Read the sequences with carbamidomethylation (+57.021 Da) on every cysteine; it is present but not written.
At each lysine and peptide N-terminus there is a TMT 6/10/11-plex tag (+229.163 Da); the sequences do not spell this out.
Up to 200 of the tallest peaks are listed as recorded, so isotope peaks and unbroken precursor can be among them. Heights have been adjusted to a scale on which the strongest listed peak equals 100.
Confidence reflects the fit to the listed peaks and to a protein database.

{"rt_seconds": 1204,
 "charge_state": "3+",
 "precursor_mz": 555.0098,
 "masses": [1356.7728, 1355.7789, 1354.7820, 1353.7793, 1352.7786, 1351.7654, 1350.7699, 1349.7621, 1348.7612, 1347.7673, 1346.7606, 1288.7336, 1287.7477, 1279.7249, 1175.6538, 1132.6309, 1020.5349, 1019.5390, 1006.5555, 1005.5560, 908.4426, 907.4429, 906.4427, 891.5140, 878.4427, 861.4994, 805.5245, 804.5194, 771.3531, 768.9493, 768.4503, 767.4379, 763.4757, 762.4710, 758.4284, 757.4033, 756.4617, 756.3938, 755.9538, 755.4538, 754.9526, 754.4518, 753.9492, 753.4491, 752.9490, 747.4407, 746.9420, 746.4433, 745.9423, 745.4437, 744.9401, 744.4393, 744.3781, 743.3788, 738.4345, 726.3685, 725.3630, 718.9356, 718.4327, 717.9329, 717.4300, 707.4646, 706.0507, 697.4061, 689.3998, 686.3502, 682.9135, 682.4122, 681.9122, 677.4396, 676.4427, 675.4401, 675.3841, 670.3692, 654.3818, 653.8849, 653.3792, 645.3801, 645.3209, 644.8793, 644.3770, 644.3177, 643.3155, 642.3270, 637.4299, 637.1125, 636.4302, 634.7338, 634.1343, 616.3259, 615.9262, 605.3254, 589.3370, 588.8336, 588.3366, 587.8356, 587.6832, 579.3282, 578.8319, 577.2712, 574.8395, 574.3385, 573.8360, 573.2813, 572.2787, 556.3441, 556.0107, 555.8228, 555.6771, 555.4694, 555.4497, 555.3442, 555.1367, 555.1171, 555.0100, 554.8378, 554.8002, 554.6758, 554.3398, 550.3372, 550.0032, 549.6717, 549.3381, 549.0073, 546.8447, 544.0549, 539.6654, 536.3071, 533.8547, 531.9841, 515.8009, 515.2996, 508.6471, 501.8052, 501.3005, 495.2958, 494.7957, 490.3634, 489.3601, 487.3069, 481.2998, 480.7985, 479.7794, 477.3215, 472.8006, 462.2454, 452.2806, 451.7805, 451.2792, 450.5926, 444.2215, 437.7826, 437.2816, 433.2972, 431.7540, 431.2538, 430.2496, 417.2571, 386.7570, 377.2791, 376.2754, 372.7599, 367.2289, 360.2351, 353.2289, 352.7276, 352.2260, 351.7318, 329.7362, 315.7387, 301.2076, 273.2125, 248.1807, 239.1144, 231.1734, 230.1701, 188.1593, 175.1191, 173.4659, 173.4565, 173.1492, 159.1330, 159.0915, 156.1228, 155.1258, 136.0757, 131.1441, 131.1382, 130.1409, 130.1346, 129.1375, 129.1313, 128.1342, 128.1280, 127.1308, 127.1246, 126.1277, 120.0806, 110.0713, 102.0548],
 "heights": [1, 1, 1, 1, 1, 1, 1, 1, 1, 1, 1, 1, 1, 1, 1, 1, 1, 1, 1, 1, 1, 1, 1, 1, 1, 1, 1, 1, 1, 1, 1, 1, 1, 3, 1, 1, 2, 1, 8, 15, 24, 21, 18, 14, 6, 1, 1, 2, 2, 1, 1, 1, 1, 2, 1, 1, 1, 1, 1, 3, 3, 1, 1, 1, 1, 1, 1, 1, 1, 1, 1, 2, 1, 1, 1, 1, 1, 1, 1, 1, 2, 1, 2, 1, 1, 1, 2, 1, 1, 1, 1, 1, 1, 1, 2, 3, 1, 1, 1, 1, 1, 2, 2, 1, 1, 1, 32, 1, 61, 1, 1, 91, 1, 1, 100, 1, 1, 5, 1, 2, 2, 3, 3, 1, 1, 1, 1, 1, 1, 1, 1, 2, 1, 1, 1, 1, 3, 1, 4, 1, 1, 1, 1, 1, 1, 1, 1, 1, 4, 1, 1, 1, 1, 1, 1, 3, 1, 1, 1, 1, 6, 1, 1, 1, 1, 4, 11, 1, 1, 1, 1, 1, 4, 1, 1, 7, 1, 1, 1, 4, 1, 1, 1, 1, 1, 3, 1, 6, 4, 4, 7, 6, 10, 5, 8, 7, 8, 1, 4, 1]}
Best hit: AKNESWIK - high, 99%
Formula: C68[13C]12H130N15[15N]3O19
Explained intensity: 64%
Backbone bonds with an ion: 7 of 7
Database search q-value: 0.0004
Protein: Uncharacterized protein C10orf62 (C10orf62, Q5T681)
Position in protein: 29-36
Precursor neutral mass: 1662.008 Da
Order taken from the database: none
Identified fragments:
376.2754,y1
489.3601,y2
675.4401,y3
762.4710,y4
891.5140,y5
1005.5560,y6
681.9122,y7++
301.2076,b1
329.7362,b2++
386.7570,b3++
451.2792,b4++
494.7957,b5++
587.8356,b6++
1287.7477,b7
644.3770,b7++
745.4437,y4-NH3
578.8319,b6-H2O++
273.2125,a1
549.0073,parent-H2O+++
549.3381,parent-NH3+++
555.0100,parent+++
102.0548,immonium E
159.0915,immonium W
230.1701,cleaved tag
126.1277,reporter
127.1246,reporter
127.1308,reporter
128.1280,reporter
128.1342,reporter
129.1313,reporter
129.1375,reporter
130.1346,reporter
130.1409,reporter
131.1382,reporter
131.1441,reporter
231.1734,cleaved tag M+1
377.2791,y1 M+1
451.7805,b4++ M+1
452.2806,b4++ M+2
490.3634,y2 M+1
495.2958,b5++ M+1
549.6717,parent-NH3+++ M+1
550.0032,parent-NH3+++ M+2
550.3372,parent-NH3+++ M+3
555.3442,parent+++ M+1
555.6771,parent+++ M+2
556.0107,parent+++ M+3
579.3282,b6-H2O++ M+1
588.3366,b6++ M+1
588.8336,b6++ M+2
589.3370,b6++ M+3
644.8793,b7++ M+1
645.3801,b7++ M+2
676.4427,y3 M+1
682.4122,y7++ M+1
682.9135,y7++ M+2
763.4757,y4 M+1
1006.5555,y6 M+1

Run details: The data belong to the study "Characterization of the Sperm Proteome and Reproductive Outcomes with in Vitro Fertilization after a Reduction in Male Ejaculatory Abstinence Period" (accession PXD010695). Taxon: Homo sapiens. Experimental condition: material: sperm from semen; clinical group: normal. Proteins were cut into peptides with trypsin. Fragmentation: HCD; instrument: Orbitrap Fusion.